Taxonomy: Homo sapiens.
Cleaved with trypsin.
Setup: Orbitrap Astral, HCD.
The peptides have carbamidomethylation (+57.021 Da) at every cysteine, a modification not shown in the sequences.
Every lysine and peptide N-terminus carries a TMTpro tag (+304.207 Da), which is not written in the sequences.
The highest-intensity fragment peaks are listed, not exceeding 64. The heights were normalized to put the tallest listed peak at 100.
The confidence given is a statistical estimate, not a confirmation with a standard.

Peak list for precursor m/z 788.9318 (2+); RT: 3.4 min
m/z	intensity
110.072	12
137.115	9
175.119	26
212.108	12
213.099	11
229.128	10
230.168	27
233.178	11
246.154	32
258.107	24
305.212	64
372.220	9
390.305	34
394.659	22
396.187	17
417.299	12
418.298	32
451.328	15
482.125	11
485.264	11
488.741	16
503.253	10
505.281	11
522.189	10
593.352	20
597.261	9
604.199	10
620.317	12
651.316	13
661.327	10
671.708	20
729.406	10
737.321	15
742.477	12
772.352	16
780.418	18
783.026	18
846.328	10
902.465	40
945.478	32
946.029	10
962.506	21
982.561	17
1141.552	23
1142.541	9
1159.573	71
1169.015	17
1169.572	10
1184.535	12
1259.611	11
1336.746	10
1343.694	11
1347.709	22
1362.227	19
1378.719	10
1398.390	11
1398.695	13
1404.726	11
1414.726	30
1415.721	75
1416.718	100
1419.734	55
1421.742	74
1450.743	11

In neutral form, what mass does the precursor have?
Computed: 1575.849 Da. Method: (m/z − 1.00728) × 2.

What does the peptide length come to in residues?
Number of residues: 11.

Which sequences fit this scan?
IQELQASQEAR
Probability: 0.99

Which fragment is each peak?
y10	1159.57
tag ion	305.21
y8	902.47
a1	390.31
b1	418.30
y2	246.15
y1	175.12
y10-H2O	1141.55
prec-NH3++	780.42
y7-NH3	772.35
y2-NH3	229.13
y4	503.25
y6	661.33
y10-NH3	1142.54